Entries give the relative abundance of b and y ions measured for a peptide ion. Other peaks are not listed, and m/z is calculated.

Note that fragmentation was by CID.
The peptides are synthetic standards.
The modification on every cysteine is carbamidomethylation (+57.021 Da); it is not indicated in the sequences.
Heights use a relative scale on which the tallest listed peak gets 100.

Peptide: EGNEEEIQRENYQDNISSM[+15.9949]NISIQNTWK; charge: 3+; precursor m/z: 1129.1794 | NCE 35
333.192	2	y2
395.216	2	y6^2
430.157	1	b4
434.240	4	y3
495.274	1	y8^2
548.283	12	y4
559.199	2	b5
607.768	1	b10^2
664.789	1	b11^2
669.330	2	y11^2
676.341	22	y5
688.242	3	b6
712.846	5	y12^2
746.321	5	b12^2
769.388	4	y13^2
789.425	15	y6
801.326	6	b7
810.350	4	b13^2
826.409	4	y14^2
867.864	11	b14^2
876.457	100	y7
883.923	4	y15^2
924.885	10	b15^2
929.385	4	b8
947.952	8	y16^2
981.427	43	b16^2
989.541	14	y8
1024.943	13	b17^2
1029.484	10	y17^2
1068.459	11	b18^2
1085.486	18	b9
1086.505	18	y18^2
1103.584	26	y9
1198.998	5	b20^2
1214.528	14	b10
1229.077	21	y20^2
1250.620	13	y10
1255.540	48	b21^2
1293.106	15	y21^2
1299.056	3	b22^2
1328.571	14	b11
1337.652	34	y11
1349.648	12	y22^2
1355.599	12	b23^2
1414.169	4	y23^2
1419.628	12	b24^2
1424.684	71	y12
1476.649	5	b25^2
1478.691	6	y24^2
1491.635	18	b12
1527.173	8	b26^2
1537.768	6	y13
1543.212	3	y25^2
1600.234	1	y26^2
1619.693	10	b13
1628.744	1	y27^2
1651.811	6	y14
1734.720	5	b14
1766.838	4	y15
1848.763	2	b15
1894.896	1	y16
1961.847	6	b16

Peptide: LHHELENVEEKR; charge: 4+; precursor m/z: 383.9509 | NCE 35
130.075	1	b3^3
175.119	5	y1
194.608	2	b3^2
216.632	10	y3^2
251.150	7	b2
259.130	6	b4^2
281.153	2	y4^2
301.823	10	y7^3
303.214	7	y2
315.672	11	b5^2
330.687	5	y5^2
339.517	2	y8^3
367.849	2	b9^3
387.709	1	y6^2
388.209	4	b3
428.218	24	y10^3
432.257	23	y3
437.214	24	b7^2
452.230	23	y7^2
453.561	4	b11^3
473.904	100	y11^3
486.749	13	b8^2
508.772	13	y8^2
517.252	6	b4
551.270	11	b9^2
561.299	11	y4
573.293	8	y9^2
641.823	4	y10^2
660.367	1	y5
873.421	1	b7

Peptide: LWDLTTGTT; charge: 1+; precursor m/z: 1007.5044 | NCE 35
300.171	1	b2
415.198	10	b3
480.230	19	y5
528.282	7	b4
593.314	12	y6
629.329	31	b5
708.341	12	y7
730.377	4	b6
787.398	79	b7
888.446	100	b8
894.420	3	y8

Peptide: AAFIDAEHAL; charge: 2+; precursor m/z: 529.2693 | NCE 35
203.139	3	y2
290.150	31	b3
340.198	11	y3
384.698	2	y7^2
403.234	20	b4
428.203	8	b8^2
458.232	100	y8^2
463.722	20	b9^2
469.241	14	y4
493.751	5	y9^2
518.261	12	b5
540.278	18	y5
589.298	8	b6
655.305	93	y6
718.341	9	b7
768.389	46	y7
855.400	7	b8
915.457	27	y8
926.437	13	b9

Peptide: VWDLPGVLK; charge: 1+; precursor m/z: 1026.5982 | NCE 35
359.265	1	y3
401.182	12	b3
416.287	4	y4
513.340	100	y5
514.266	6	b4
626.424	76	y6
668.340	3	b6
741.451	17	y7
767.409	31	b7
880.493	27	b8
927.530	12	y8

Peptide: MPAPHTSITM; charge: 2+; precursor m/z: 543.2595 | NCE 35
229.101	5	b2
251.106	59	y2
300.138	14	b3
361.668	2	b7^2
364.190	3	y3
418.210	11	b8^2
429.213	6	y8^2
451.222	6	y4
468.734	100	b9^2
477.739	50	y9^2
534.249	95	b5
552.270	3	y5
635.297	8	b6
689.329	3	y6
722.329	8	b7
786.381	20	y7
835.413	79	b8
857.419	17	y8
936.461	41	b9
954.471	35	y9

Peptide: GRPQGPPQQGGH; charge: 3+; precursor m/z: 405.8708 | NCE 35
297.161	83	b6^2
345.688	50	b7^2
360.675	83	y7^2
389.186	33	y8^2
398.178	33	y4
439.241	17	b4
473.746	17	b9^2
496.263	67	b5
501.741	83	y10^2
526.237	17	y5
623.290	100	y6

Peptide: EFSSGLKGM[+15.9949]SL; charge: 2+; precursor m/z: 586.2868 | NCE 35
219.134	41	y2
277.118	20	b2
364.150	7	b3
366.169	2	y3
404.715	30	y8^2
423.191	24	y4
448.231	35	y9^2
451.182	4	b4
477.223	9	b9^2
508.204	22	b5
520.740	54	b10^2
521.766	65	y10^2
551.286	100	y5
621.288	13	b6
664.370	20	y6
721.391	46	y7
749.383	11	b7
808.423	28	y8
895.455	59	y9
953.440	24	b9
1040.472	4	b10
1042.524	2	y10

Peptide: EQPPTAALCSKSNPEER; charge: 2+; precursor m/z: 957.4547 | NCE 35
304.162	3	y2
530.257	8	y4
644.300	4	y5
731.332	11	y6
780.378	3	y14^2
808.420	1	b8
828.904	100	y15^2
859.427	3	y7
892.933	4	y16^2
946.459	3	y8
1106.490	8	y9
1219.574	5	y10
1290.611	7	y11
1361.648	3	y12
1384.653	3	b13
1559.748	3	y14
1656.801	4	y15